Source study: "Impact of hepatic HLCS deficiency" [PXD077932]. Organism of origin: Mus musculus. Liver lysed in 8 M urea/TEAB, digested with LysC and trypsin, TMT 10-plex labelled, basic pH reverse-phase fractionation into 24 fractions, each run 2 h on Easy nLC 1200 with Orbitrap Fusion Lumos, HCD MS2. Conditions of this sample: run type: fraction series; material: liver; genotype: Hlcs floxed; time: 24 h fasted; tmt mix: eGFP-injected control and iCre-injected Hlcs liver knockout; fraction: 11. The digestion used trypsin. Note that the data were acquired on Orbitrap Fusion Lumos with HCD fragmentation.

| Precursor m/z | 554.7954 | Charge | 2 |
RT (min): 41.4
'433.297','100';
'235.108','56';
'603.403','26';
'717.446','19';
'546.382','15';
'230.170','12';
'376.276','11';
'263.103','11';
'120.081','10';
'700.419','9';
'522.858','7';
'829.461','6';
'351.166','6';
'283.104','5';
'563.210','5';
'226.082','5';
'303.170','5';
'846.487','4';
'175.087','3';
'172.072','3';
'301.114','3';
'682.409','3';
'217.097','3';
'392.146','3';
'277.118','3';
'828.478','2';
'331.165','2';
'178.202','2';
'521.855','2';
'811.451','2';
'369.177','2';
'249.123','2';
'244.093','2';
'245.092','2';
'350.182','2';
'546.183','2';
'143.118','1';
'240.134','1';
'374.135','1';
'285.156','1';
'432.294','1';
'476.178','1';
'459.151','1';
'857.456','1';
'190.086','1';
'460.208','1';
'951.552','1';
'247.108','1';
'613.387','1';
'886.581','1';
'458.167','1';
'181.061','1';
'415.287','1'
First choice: DFENGIGK[+229.1629], probability 99%
Mods: a TMT 6/10/11-plex tag on K8
Molecular formula: C46[13C]4H78N11[15N]O16
Error: -0.1 ppm
Intensity explained: 85%
Bond coverage: 6 of 7
Source protein: Carnitine O-palmitoyltransferase 2, mitochondrial (Cpt2, P52825)
Position in protein: 86-93
Observed mass: 1107.576 Da
Annotated peaks:
- Imm-F, 120.081
- internal-NG, 172.072
- internal-EN-H2O, 226.082
- whole tag, 230.170
- a2+, 235.108
- internal-EN, 244.093
- b2-H2O+, 245.092
- internal-FE-CO, 249.123
- b2+, 263.103
- internal-FE, 277.118
- internal-ENG-H2O, 283.104
- internal-NGI, 285.156
- internal-ENG, 301.114
- b3-H2O+, 374.135
- y1+, 376.276
- b3+, 392.146
- y2-H2O+, 415.287
- y2+, 433.297
- b5-NH3+, 546.183
- y3+, 546.382
- b5+, 563.210
- y4+, 603.403
- y5-NH3+, 700.419
- y5+, 717.446
- y6-H2O+, 828.478
- y6-NH3+, 829.461
- y6+, 846.487